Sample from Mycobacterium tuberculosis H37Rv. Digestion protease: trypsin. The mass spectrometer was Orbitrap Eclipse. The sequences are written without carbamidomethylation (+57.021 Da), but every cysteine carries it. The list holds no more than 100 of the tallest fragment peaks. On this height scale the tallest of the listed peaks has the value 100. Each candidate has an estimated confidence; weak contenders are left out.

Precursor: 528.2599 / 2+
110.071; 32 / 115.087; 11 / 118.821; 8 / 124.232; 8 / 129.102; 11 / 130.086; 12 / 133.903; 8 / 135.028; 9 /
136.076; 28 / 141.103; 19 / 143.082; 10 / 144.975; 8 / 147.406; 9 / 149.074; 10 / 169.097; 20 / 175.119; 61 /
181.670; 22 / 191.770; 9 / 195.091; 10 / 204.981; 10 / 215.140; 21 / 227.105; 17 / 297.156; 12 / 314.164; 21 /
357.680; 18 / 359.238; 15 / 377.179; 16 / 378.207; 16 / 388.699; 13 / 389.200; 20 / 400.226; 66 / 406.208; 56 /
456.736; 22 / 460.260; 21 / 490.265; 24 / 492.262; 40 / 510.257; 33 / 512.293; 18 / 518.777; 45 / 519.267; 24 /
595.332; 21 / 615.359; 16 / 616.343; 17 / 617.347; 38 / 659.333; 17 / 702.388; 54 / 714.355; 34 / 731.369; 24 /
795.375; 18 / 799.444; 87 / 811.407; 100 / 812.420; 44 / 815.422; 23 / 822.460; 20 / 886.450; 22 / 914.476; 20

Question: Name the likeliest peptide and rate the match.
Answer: [Acetyl]-TTPSHLSDR
ID confidence: secure, 99%

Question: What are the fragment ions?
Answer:
* 110.071 = Imm-H
* 175.119 = y1
* 227.105 = b2-H2O
* 314.164 = y5++
* 357.680 = y6++
* 377.179 = y3
* 406.208 = y7++
* 456.736 = y8++
* 490.265 = y4
* 714.355 = y6
* 811.407 = y7

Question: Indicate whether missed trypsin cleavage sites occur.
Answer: It has none.